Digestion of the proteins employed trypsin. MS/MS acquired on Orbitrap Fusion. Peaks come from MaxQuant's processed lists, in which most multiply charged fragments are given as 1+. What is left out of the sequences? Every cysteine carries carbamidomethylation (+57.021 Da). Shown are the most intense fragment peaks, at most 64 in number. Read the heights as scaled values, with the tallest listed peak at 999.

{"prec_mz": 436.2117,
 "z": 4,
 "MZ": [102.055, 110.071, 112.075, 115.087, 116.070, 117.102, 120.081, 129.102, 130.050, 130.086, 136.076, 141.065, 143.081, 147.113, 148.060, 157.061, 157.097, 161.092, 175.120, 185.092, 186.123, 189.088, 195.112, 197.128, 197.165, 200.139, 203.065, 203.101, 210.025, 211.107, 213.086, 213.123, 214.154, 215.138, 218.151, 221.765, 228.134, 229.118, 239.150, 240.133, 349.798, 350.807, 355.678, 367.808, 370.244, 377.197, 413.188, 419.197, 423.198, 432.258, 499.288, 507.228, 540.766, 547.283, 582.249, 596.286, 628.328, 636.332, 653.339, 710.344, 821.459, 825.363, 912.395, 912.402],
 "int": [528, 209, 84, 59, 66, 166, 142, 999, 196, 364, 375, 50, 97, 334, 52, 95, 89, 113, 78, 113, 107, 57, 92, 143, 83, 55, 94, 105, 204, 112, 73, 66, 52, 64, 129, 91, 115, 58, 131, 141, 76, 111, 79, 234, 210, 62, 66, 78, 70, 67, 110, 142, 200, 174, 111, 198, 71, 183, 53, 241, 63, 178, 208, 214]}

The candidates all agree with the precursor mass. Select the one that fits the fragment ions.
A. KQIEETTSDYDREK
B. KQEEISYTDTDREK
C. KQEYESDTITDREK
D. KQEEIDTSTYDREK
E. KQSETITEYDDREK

A, sequence KQIEETTSDYDREK. Per candidate, the matched b and y ions number 12 for A, 4 for B, 3 for C, 6 for D and 6 for E.

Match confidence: 0.99
Labelled peaks: y1 147.113 | y3 432.258 | y4 547.283 | y5 710.344 | y5++ 355.678 | y6 825.363 | y6++ 413.188 | y7 912.402 | y8++ 507.228 | b3 370.244 | b4 499.288 | b5 628.328 | y1-H2O 129.102 | y1-NH3 130.086 | b2-H2O 239.150 | b2-NH3 240.133 | b2-H2O++ 120.081 | imm E 102.055 | imm Y 136.076